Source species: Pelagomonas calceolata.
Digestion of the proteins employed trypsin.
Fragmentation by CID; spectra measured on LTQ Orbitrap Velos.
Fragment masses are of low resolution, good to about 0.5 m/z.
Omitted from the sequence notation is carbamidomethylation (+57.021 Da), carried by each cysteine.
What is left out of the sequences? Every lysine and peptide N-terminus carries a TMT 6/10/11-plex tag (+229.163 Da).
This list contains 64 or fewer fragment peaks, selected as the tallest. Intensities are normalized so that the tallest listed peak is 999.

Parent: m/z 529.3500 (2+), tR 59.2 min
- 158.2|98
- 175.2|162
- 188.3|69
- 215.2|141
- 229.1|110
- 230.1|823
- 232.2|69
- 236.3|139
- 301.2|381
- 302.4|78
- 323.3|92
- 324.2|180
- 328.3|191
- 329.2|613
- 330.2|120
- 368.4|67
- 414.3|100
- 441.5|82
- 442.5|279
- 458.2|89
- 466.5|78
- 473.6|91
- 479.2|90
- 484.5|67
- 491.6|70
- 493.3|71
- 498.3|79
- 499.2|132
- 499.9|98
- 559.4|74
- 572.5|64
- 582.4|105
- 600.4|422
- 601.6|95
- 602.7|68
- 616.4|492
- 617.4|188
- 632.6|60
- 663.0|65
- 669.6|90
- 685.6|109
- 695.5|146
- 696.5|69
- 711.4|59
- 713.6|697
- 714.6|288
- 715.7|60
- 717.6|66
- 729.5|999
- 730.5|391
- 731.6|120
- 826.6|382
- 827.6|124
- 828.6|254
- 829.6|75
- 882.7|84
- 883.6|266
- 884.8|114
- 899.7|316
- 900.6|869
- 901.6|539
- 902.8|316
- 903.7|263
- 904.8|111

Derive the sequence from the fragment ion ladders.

The precursor has m/z 529.3500 and charge 2+, which gives a neutral mass of 1056.685 Da.

y-ion ladder, read starting at the C-terminus, from H2O plus a proton (19.018):
y1 175.2: +156.2 = R
y2 232.2: +57.0 = G
y4 458.2: +226.0 = perhaps E + P, or L/I + L/I (order unknown)
y5 559.4: +101.2 = T
y6 616.4: +57.0 = G
y7 729.5: +113.1 = L/I
Subtracting the last y ion from MH+: 328.2 = V with the terminal +229.16

b-ion series, N-terminus onward, starting at 1.007 (a proton):
b1 329.2: +328.2 = V with the terminal +229.16
b2 442.5: +113.3 = L/I
b4 600.4: +157.9 = perhaps A + S, or G + T (order unknown)
b5 713.6: +113.2 = L/I
b6 826.6: +113.0 = L/I
b7 883.6: +57.0 = G
Whole peptide (MH+, less water) minus the last b ion: 156.1 = R

The spectrum matches VIGTLLGR, whose calculated mass is 1056.686 Da. Telling L from I takes more than these masses.

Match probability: 99%
Assignments:
158.2  y1-17
175.2  y1
215.2  y2-17
230.1  y4^2
232.2  y2
301.2  a1
328.3  y3-17
329.2  b1
442.5  b2
458.2  y4
559.4  y5
572.5  a4
582.4  b4-18
600.4  b4
601.6  b4 iso1
616.4  y6
617.4  y6 iso1
695.5  b5-18
696.5  b5-18 iso1
711.4  y7-18
713.6  b5
714.6  b5 iso1
729.5  y7
730.5  y7 iso1
826.6  b6
827.6  b6 iso1
883.6  b7